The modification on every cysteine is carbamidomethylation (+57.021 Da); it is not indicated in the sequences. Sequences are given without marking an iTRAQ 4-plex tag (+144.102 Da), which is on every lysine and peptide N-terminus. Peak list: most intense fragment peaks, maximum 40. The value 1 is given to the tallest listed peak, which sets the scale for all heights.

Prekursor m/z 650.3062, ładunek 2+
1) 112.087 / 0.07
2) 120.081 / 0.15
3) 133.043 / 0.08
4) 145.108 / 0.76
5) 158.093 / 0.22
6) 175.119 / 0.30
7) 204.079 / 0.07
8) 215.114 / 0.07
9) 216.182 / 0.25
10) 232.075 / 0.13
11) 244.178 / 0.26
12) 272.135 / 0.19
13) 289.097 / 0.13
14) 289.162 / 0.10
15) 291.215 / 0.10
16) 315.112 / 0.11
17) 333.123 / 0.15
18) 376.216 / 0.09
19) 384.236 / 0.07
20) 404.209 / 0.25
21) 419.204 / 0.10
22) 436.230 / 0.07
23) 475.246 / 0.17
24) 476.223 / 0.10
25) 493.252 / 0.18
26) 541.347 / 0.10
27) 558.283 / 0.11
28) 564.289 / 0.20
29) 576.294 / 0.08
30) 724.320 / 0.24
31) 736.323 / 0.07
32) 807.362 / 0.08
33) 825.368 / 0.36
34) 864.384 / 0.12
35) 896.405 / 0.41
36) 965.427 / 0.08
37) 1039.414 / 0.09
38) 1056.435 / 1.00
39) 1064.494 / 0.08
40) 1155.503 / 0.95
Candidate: VCATCAGFGGR - 99%
Mods: only the fixed ones
Formula: C50[13C]3H86N17[15N]O16S2
Calculated monoisotopic mass: 1298.5982 Da
Intensity explained: 83%
Backbone bonds with an ion: 9 of 10
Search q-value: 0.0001
From protein: B box and SPRY domain-containing protein (Bspry, Q80YW5)
Location: 88-98
Protein's organism: Mus musculus
Observed mass: 1298.598 Da
Specificity: one end was not made by the enzyme
Fragment matches:
112.087	immonium R-NH3
120.081	immonium F
133.043	immonium C(cam)
145.108	intact tag
158.093	y1-NH3
175.119	y1
204.079	CA-CO internal
215.114	y2-NH3
216.182	a1
232.075	CA internal
244.178	b1
272.135	y3-NH3
289.097	CAG internal
289.162	y3
315.112	CAT-H2O internal
333.123	CAT internal
376.216	a2
404.209	b2
419.204	y4-NH3
436.230	y4
475.246	b3
476.223	y5-NH3
493.252	y5
558.283	b4-H2O
564.289	y6
576.294	b4
724.320	y7
736.323	b5
807.362	b6
825.368	y8
864.384	b7
896.405	y9
1039.414	y10-NH3
1056.435	y10

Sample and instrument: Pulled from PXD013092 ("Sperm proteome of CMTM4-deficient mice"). The sample analysed here came from Mus musculus. Experimental condition: material: sperm; itraq mix: Cmtm4 knockout and wild type. Proteins were proteolysed with trypsin. Note that the instrument was Q Exactive.